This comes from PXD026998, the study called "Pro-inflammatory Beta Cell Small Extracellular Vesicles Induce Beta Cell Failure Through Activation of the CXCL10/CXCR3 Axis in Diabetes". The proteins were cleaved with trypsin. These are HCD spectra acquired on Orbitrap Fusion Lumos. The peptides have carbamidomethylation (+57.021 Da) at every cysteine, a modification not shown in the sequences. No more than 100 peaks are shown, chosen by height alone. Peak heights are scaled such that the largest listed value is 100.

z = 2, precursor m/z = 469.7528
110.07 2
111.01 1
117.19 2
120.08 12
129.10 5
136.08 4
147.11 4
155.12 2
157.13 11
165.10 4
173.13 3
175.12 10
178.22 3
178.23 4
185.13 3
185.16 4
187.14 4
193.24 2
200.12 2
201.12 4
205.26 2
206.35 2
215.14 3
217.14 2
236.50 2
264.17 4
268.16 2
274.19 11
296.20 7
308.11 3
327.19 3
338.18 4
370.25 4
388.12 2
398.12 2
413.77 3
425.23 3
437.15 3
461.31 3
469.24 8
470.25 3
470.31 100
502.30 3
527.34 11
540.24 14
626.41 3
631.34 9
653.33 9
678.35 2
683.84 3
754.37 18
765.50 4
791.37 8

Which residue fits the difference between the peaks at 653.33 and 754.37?
Taking the difference yields 101.04, in agreement with threonine (T), residue mass 101.05.

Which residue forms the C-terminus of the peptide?
Arginine (R).

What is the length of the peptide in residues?
8 residues in total.

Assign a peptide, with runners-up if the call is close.
ALTLYSDR
Confidence in the match: 0.95
Other candidates: none found

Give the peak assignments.
y1 = 175.12, y4 = 540.24, y5 = 653.33, y6 = 754.37, b2 = 185.13, y7-H2O++ = 425.23, b3-H2O = 268.16, b6-H2O = 631.34, a2 = 157.13, immonium Y = 136.08

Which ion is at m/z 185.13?
At m/z 185.13 the ion is b2, which denotes the first 2 residues (AL), charge 1+.

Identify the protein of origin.
Store-operated calcium entry-associated regulatory factor (Saraf, Q8R3Q0), residues 45 to 52.

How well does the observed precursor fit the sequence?
The calculated m/z equals 469.7507; accordingly, the error equals +4.4 ppm.